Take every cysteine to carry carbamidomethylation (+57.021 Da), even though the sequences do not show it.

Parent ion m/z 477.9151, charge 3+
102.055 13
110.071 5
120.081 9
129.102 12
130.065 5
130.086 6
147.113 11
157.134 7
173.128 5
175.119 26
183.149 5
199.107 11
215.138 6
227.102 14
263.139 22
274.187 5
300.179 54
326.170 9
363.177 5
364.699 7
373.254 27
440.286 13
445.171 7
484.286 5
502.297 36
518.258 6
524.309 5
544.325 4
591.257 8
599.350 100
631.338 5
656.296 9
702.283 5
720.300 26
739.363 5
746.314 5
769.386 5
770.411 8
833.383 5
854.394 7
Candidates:
  KM[+15.9949]WEELPEVVR, probability 99%
Modifications: oxidation on M2; Chemical formula: C64H102N16O19S; Calculated mass: 1430.7228 Da; Precursor mass error: +0.5 ppm; Matched intensity: 67%; Cleavages seen: 7 of 10; Protein match: D-beta-hydroxybutyrate dehydrogenase, mitochondrial (BDH1, Q02338); Taxon: Homo sapiens
Fragment matches: 102.06 -> immonium E; 175.12 -> y_1+; 199.11 -> internal-PE-CO; 227.10 -> internal-PE; 274.19 -> y_2+; 300.18 -> y_5++; 326.17 -> internal-PEV; 373.25 -> y_3+; 445.17 -> internal-WEE; 484.29 -> y_4-H2O+; 502.30 -> y_4+; 591.26 -> b_4+; 599.35 -> y_5+; 702.28 -> b_5-H2O+; 720.30 -> b_5+; 769.39 -> b_6-CH4SO+; 833.38 -> b_6+

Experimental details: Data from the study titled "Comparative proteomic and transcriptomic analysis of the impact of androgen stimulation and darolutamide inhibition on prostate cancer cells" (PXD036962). The biological material was derived from Homo sapiens. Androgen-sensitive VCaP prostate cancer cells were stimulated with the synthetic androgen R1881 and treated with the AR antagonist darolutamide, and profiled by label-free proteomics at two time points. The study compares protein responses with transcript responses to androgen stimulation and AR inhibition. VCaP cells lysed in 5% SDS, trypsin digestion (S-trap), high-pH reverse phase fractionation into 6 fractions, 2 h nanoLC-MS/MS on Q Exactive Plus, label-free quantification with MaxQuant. The sample: strain: VCaP; material: prostate cancer cell line. The digest was prepared with trypsin. Tandem mass spectra were obtained on Q Exactive Plus by means of HCD fragmentation.